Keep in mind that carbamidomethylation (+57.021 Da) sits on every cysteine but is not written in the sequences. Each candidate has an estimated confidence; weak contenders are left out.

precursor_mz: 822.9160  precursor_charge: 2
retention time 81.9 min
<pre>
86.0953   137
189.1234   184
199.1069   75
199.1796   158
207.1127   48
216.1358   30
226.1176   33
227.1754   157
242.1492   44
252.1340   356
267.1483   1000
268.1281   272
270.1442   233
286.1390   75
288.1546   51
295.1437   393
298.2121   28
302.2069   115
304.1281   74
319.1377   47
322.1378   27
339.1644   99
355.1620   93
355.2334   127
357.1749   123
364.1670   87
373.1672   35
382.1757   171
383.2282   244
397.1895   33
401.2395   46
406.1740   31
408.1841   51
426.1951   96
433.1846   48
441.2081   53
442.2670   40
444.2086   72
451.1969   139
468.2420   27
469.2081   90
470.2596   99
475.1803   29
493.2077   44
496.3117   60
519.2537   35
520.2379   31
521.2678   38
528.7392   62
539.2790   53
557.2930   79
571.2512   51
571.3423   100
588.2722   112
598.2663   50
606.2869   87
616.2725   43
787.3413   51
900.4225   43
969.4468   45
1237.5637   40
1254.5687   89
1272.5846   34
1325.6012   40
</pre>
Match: FFSSFGNLSSPTAILG (confidence 99%)
Bonds covered: 10 of 15 | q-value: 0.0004 | Neutral mass: 1643.817 Da | Termini: one end was not made by the enzyme | Order taken from the database: G6-N7, P11-T12, L15-G16
Assignments: 86.0953 [Imm-L/I], 189.1234 [y2], 199.1069 [internal PT], 199.1796 [internal IL-28], 227.1754 [internal IL], 252.1340 [internal PTA-18], 267.1483 [a2], 268.1281 [internal SPT-18], 270.1442 [internal PTA], 286.1390 [internal SPT], 288.1546 [internal LSS], 295.1437 [b2], 298.2121 [internal AIL], 302.2069 [y3], 304.1281 [internal FSS-18], 319.1377 [internal FGN], 322.1378 [internal FSS], 355.2334 [y4-18], 357.1749 [internal SPTA], 364.1670 [b3-18], 382.1757 [b3], 383.2282 [internal PTAI], 406.1740 [internal SFGN], 451.1969 [b4-18], 469.2081 [b4], 496.3117 [internal PTAIL], 571.3423 [y6], 598.2663 [b5-18], 616.2725 [b5], 787.3413 [b7], 900.4225 [b8], 969.4468 [b9-18], 1254.5687 [b12-18], 1272.5846 [b12], 1325.6012 [b13-18]

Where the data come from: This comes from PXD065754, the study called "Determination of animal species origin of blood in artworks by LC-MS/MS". Sample details: extract: tryptic peptide digest. Proteolysis was carried out with trypsin. The instrument was timsTOF HT.